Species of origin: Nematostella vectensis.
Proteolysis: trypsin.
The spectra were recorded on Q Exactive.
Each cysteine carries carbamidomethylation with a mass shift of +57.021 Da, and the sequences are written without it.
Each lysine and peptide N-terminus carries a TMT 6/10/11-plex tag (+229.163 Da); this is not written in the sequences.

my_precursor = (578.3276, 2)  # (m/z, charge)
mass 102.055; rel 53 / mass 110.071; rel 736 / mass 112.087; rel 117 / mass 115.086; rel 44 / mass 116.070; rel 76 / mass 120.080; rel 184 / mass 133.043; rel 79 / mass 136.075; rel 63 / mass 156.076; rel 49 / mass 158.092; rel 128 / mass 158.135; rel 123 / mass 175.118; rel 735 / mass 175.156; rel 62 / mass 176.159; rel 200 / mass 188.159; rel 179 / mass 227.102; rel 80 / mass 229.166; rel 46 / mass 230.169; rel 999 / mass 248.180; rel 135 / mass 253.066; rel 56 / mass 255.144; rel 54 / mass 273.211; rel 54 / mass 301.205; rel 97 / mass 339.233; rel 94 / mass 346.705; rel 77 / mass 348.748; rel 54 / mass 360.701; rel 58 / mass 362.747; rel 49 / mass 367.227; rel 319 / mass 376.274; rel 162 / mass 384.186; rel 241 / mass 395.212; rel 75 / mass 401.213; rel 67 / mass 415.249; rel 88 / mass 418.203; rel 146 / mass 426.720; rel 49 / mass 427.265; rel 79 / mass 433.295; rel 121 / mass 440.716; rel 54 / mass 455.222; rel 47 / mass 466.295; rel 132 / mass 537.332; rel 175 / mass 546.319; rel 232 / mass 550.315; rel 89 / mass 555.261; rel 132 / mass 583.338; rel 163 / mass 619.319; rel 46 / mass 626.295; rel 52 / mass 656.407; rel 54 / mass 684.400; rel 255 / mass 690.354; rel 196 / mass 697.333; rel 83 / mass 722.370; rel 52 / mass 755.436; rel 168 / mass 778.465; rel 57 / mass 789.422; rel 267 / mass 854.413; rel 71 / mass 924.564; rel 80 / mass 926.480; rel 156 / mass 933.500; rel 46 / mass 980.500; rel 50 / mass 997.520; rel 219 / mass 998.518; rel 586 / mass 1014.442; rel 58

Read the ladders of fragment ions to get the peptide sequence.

The precursor ion (m/z 578.3276, charge 2+) has a neutral mass of 1154.641 Da.

y ions in order from the C-terminus, measured from water plus a proton (19.018):
y1 175.118: +156.100 = R
y3 401.213: +226.095 = a mass that would fit E + P
y5 619.319: +218.106 = a mass that would fit A + F
y6 690.354: +71.035 = A
y7 789.422: +99.068 = V
Between the last y ion and the whole peptide (MH+): 366.23 = H with the terminal +229.16

We read the b series from the N-terminus, starting from a proton (1.007):
b1 367.227: +366.220 = H with the terminal +229.16
b2 466.295: +99.068 = V
b3 537.332: +71.037 = A
b4 684.400: +147.068 = F
b5 755.436: +71.036 = A
Difference between MH+ less water and the last b ion: 382.20 = an unresolved gap

The steps fix HVAFA[226.095]R, where a mass stands for residues that they leave open.

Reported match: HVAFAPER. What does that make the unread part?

PE weighs 226.095, for the gap of 226.095.
Total: 1154.640 Da calculated, 1154.641 Da from the precursor.

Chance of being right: 0.99
Fragment annotation:
102.055 → imm(E)
110.071 → imm(H)
112.087 → imm(R-NH3)
120.080 → imm(F)
158.092 → y1-NH3
175.118 → y1
227.102 → int. PE
230.169 → intact tag
339.233 → a1
367.227 → b1
384.186 → y3-NH3
395.212 → y7++
401.213 → y3
455.222 → y4-NH3
466.295 → b2
537.332 → b3
619.319 → y5
656.407 → a4
684.400 → b4
690.354 → y6
755.436 → b5
789.422 → y7